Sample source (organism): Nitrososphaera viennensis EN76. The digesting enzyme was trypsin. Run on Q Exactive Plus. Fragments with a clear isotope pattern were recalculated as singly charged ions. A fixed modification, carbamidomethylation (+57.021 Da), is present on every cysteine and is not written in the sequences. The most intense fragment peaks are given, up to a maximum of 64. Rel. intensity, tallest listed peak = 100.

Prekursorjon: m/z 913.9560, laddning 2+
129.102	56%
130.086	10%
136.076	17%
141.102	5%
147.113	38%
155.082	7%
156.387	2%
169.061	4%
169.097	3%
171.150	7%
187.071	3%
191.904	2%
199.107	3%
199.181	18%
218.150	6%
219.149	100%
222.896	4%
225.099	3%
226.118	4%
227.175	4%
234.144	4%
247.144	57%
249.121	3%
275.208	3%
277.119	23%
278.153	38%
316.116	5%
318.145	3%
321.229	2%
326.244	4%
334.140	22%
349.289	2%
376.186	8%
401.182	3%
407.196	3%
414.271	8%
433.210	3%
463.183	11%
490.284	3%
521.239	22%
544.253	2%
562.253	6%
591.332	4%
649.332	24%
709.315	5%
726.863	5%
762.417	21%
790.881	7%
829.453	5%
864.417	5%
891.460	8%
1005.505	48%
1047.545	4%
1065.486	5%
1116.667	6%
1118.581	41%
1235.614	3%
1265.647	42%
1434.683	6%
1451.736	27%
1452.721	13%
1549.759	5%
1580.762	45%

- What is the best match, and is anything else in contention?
  VFEGEFLNELKNEMK
Confidence: 0.99

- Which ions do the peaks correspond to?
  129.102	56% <y1-H2O>
130.086	10% <y1-NH3>
136.076	17% <none>
141.102	5% <none>
147.113	38% <y1>
155.082	7% <none>
156.387	2% <none>
169.061	4% <internal-EG-H2O>
169.097	3% <none>
171.150	7% <none>
187.071	3% <internal-EG>
191.904	2% <none>
199.107	3% <none>
199.181	18% <none>
218.150	6% <none>
219.149	100% <a2>
222.896	4% <none>
225.099	3% <none>
226.118	4% <none>
227.175	4% <none>
234.144	4% <none>
247.144	57% <b2>
249.121	3% <internal-FE-CO>
275.208	3% <none>
277.119	23% <internal-FE>
278.153	38% <y2>
316.116	5% <internal-EGE>
318.145	3% <none>
321.229	2% <none>
326.244	4% <none>
334.140	22% <internal-FEG>
349.289	2% <none>
376.186	8% <b3>
401.182	3% <none>
407.196	3% <y3>
414.271	8% <none>
433.210	3% <b4>
463.183	11% <internal-FEGE>
490.284	3% <none>
521.239	22% <y4>
544.253	2% <none>
562.253	6% <b5>
591.332	4% <none>
649.332	24% <y5>
709.315	5% <b6>
726.863	5% <none>
762.417	21% <y6>
790.881	7% <y13^2>
829.453	5% <none>
864.417	5% <y14^2>
891.460	8% <y7>
1005.505	48% <y8>
1047.545	4% <none>
1065.486	5% <b9>
1116.667	6% <none>
1118.581	41% <y9>
1235.614	3% <none>
1265.647	42% <y10>
1434.683	6% <y12-NH3>
1451.736	27% <y12>
1452.721	13% <none>
1549.759	5% <b13>
1580.762	45% <y13>

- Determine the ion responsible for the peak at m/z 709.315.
  m/z 709.315: b6, the first 6 residues (VFEGEF), charge 1+.